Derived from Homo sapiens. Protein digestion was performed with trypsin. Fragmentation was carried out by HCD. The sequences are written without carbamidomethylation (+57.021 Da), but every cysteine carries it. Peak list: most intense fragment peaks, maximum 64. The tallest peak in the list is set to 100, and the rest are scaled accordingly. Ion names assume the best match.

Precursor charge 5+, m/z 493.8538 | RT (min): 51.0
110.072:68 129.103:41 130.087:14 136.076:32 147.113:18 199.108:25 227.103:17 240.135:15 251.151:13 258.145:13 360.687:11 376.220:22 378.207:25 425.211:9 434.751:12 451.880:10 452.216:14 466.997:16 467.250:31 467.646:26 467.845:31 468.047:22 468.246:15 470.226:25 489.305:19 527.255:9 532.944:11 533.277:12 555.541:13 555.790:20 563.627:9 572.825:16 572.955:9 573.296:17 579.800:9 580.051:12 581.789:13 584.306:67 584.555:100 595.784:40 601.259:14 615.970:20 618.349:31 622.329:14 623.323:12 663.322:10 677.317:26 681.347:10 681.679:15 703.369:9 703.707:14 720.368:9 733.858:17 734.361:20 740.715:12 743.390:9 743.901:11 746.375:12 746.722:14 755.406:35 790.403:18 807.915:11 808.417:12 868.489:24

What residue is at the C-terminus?
K, that is, lysine.

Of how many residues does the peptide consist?
Number of residues: 20.

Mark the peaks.
y(1) 147.113
y(3) 376.220
y(4) 489.305
y(5) 618.349
y(6) 755.406
y(6) 2+ 378.207
y(7) 868.489
y(7) 2+ 434.751
y(9) 2+ 572.825
y(12) 2+ 743.390
y(13) 2+ 807.915
y(15) 3+ 622.329
y(17) 3+ 703.369
y(19) 5+ 467.646
b(5) 601.259
y(1)-H2O 129.103
y(1)-NH3 130.087
y(2)-NH3 258.145
PEKD internal 470.226
PEKDLH internal 720.368
immonium H 110.072
immonium Y 136.076
y(19) 5+ 13C 467.845
y(19) 5+ 13C2 468.047
y(19) 5+ 13C3 468.246
y(17) 3+ 13C 703.707
y(13) 2+ 13C 808.417

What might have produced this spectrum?
MPEKDLHEGFHYIIHELTQK
Match confidence: near certain, 99%